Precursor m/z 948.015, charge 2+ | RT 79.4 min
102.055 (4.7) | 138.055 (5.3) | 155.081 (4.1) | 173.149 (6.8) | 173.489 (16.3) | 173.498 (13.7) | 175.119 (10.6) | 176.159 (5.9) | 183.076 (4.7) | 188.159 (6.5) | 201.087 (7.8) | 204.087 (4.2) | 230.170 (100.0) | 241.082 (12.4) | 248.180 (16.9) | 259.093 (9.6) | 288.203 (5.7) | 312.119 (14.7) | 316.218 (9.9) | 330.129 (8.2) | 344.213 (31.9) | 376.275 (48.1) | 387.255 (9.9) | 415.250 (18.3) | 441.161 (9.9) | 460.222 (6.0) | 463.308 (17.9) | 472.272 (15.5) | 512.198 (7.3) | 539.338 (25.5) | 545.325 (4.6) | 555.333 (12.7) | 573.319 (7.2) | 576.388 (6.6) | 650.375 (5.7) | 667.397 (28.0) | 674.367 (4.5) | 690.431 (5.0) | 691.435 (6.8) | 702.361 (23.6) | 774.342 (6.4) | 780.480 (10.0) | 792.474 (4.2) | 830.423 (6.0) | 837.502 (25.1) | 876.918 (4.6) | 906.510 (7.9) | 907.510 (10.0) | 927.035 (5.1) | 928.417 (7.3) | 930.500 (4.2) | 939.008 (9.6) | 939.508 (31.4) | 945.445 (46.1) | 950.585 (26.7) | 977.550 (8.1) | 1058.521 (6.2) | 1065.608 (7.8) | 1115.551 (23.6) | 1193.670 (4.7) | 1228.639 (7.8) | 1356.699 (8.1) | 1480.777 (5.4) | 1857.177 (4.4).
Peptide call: (tmt)-NAGTEQDLGIQYK(tmt)
Est. probability: 99%
Modifications: a TMT 6/10/11-plex tag on the N-terminus and a TMT 6/10/11-plex tag on K13
Molecular formula: C77[13C]8H137N19[15N]2O27
Theoretical neutral mass: 1894.0202 Da
Explained intensity: 67%
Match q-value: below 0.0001
Order not fixed by the main ion series: none
Peak identities: 376.275 y1 | 539.338 y2 | 667.397 y3 | 780.480 y4 | 837.502 y5 | 950.585 y6 | 1065.608 y7 | 1193.670 y8 | 1480.777 y11 | 344.213 b1 | 415.250 b2 | 472.272 b3 | 573.319 b4 | 702.361 b5 | 830.423 b6 | 945.445 b7 | 1058.521 b8 | 1115.551 b9 | 1228.639 b10 | 1356.699 b11 | 650.375 y3-NH3 | 928.417 b7-NH3 | 316.218 a1 | 387.255 a2 | 545.325 a4 | 674.367 a5 | 939.008 parent-H2O^2+ | 939.508 parent-NH3^2+ | 102.055 imm E | 230.170 whole tag

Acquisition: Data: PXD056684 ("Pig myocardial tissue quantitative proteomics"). organism=Sus scrofa domesticus. Myocardial proteins were digested with trypsin on 30K filters and labelled with TMT10plex. Peptides were separated on a 50 cm C18 nano-column with a 300 min gradient and analysed on an Orbitrap Fusion by DDA with HCD fragmentation. Sample details: strain: Large White; material: myocardial tissue. The digesting enzyme was trypsin. MS instrument: Orbitrap Fusion | fragmentation: HCD.